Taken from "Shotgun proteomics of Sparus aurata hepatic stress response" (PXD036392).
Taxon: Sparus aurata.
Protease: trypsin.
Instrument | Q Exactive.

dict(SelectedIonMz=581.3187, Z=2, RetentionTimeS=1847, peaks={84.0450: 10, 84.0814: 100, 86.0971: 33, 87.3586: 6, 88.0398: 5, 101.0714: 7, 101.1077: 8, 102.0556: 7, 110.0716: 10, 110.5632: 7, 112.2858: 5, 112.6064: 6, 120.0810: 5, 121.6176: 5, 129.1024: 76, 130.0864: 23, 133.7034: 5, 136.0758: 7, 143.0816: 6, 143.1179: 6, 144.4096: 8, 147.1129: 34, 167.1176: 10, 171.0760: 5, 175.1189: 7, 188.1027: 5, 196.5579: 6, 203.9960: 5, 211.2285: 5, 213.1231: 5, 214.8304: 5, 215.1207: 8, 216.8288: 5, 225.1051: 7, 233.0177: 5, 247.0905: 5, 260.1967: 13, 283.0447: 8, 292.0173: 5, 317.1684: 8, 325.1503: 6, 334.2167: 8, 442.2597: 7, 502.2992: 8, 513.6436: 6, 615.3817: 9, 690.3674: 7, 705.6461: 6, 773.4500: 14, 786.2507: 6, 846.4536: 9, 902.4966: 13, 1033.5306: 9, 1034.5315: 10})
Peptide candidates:
* KMESALNQLK, probability 99%
Elemental formula: C49H88N14O16S
Theoretical neutral mass: 1160.6223 Da
Cleavages seen: 7 of 9
Protein match: Transaldolase (TALDO1, A0A671TRA6)
Position in protein: 11-20
Measured neutral mass: 1160.623 Da
Residues whose order the peaks leave open: S4-A5, N7-Q8
Annotated peaks:
ion	m/z
Imm-E-H2O	84.0450
Imm-K-NH3	84.0814
Imm-L/I	86.0971
Imm-Q	101.0714
a1	101.1077
Imm-E	102.0556
y1-H2O	129.1024
y1-NH3	130.0864
y1	147.1129
y2	260.1967
y4	502.2992
y5	615.3817
y7	773.4500
y8	902.4966
y9	1033.5306
y9 M+1	1034.5315